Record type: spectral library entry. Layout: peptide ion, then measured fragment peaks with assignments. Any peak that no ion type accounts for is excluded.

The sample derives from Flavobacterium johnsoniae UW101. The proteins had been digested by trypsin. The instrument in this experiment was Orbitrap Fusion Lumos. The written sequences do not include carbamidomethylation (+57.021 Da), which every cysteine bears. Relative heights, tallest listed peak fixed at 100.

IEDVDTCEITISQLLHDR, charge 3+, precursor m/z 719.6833
175.12 18 y1
187.11 12 DV-CO internal
199.07 5 DT-H2O internal
215.10 9 DV internal
215.14 51 a2
216.10 4 SQ internal
217.08 7 DT internal
227.07 3 ED-H2O internal
243.13 28 b2
245.08 9 ED internal
262.08 8 TC internal
290.08 14 CE internal
290.14 10 y2
330.13 6 DVD internal
358.16 29 b3
359.10 6 DTC-H2O internal
377.11 4 DTC internal
391.13 10 TCE internal
403.16 7 CEI internal
410.18 4 y3-NH3
427.20 22 y3
431.17 6 DVDT internal
504.21 6 TCEI internal
506.15 12 DTCE internal
540.29 19 y4
653.37 15 y5
742.88 4 y12^2+
781.43 14 y6
833.33 4 b7
850.91 3 y14^2+
851.43 7 y7-NH3
868.46 78 y7
957.96 4 y16^2+
981.54 39 y8
1064.58 4 y9-H2O
1065.57 7 y9-NH3
1082.59 100 y9
1195.67 40 y10
1306.70 5 y11-H2O
1324.71 22 y11
1484.74 15 y12
1585.78 3 y13
1586.78 4 y13 isotope
Chance of being right: 99%